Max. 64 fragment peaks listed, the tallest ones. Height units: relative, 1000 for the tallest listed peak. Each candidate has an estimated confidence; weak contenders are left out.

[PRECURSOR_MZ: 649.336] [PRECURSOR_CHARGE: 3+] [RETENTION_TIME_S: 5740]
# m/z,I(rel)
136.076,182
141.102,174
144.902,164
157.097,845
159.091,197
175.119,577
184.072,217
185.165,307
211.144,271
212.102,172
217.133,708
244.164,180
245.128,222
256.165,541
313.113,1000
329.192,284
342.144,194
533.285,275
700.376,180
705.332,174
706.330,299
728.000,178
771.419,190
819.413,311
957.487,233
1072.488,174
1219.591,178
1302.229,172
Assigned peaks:
  244.164 y2
  700.376 y6
  771.419 y7
  957.487 y8
  1219.591 y10
  157.097 b2
  256.165 b3
  159.091 imm(W)
Likeliest peptide: GVVINPFFDWAGDRQPK - fairly high
Modifications: none
Formula: C91H132N24O24
Matched intensity: 30%
Cleavages seen: 7 of 16

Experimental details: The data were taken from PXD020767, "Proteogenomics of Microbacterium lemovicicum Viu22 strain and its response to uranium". This sample is of Microbacterium sp. LEw-1055 origin. Recorded for this sample: strain: Viu22. Proteolysis was carried out with trypsin. The instrument in this experiment was Q Exactive HF.